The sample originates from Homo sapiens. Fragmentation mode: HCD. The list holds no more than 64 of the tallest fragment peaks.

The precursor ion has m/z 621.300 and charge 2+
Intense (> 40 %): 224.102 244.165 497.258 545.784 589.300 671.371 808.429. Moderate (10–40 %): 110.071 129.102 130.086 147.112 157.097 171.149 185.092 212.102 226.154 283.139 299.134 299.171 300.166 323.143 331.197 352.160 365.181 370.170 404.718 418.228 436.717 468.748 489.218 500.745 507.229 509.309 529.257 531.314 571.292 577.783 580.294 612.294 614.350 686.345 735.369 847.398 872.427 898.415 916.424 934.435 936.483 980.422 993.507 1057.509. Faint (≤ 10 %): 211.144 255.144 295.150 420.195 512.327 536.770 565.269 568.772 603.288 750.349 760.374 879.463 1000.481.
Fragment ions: 147.11 (y1 +K); 244.17 (y2 +P); 331.20 (y3 +S); 418.23 (y4 +S); 531.31 (y5 +L); 735.37 (y7 +GM[Oxidation]); 872.43 (y8 +H); 436.72 (y8++); 1000.48 (y10 +GA); 500.75 (y10++); 1057.51 (y11 +G); 529.26 (y11++); 577.78 (y12++ +P); 185.09 (b2 +SP); 299.13 (b4 +GG); 370.17 (b5 +A); 507.23 (b6 +H); 129.10 (y1-H2O); 130.09 (y1-NH3); 226.15 (y2-H2O); 614.35 (y6-CH4SO); 671.37 (y7-CH4SO); 808.43 (y8-CH4SO); 404.72 (y8-CH4SO++); 879.46 (y9-CH4SO); 936.48 (y10-CH4SO); 468.75 (y10-CH4SO++); 993.51 (y11-CH4SO); 497.26 (y11-CH4SO++); 545.78 (y12-CH4SO++); 568.77 (y12-H2O++); 224.10 (b3-H2O); 352.16 (b5-H2O); 489.22 (b6-H2O); 760.37 (b9-CH4SO); 847.40 (b10-CH4SO); 934.44 (b11-CH4SO); 980.42 (b11-H2O); 157.10 (a2); 589.30 (prec-CH4SO++); 612.29 (prec-H2O++); 212.10 (internal-PGG); 283.14 (internal-PGGA); 323.14 (internal-GGAH); 420.20 (internal-PGGAH); 110.07 (Imm-H)
Candidate: SPGGAHGM[Oxidation]LSSPK (high)
Formula: C51H84N16O18S
Bonds covered: 11 of 12
Species: Homo sapiens
Residues whose order the peaks leave open: G7-M8